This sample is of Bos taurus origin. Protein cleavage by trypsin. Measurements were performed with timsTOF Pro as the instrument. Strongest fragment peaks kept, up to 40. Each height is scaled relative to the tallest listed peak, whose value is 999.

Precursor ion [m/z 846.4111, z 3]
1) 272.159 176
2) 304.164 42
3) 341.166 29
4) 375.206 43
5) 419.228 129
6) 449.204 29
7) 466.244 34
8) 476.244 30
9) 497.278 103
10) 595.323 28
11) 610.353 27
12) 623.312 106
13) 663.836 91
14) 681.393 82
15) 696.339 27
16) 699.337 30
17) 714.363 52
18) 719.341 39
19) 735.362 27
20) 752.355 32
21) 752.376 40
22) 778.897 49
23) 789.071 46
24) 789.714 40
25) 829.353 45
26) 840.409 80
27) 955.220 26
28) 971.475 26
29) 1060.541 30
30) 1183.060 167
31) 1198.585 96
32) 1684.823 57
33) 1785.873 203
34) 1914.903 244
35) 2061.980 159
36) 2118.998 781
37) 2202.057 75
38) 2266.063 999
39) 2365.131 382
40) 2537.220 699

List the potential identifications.
#1 TAVFGFETQETKGPDTM[Oxidation]ALPQPR	0.99

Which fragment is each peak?
497.278 = y4; 610.353 = y5; 681.393 = y6; 1198.585 = y11; 663.836 = y12²⁺; 714.363 = y13²⁺; 778.897 = y14²⁺; 1684.823 = y15; 1785.873 = y16; 1914.903 = y17; 2061.980 = y18; 2118.998 = y19; 2365.131 = y21; 1183.060 = y21²⁺; 272.159 = b3; 419.228 = b4; 476.244 = b5; 623.312 = b6; 752.355 = b7; 2266.063 = b21; 2202.057 = y20-CH4SO; 595.323 = a6; 840.409 = precursor-H2O³⁺; 2537.220 = precursor; 304.164 = int. VFG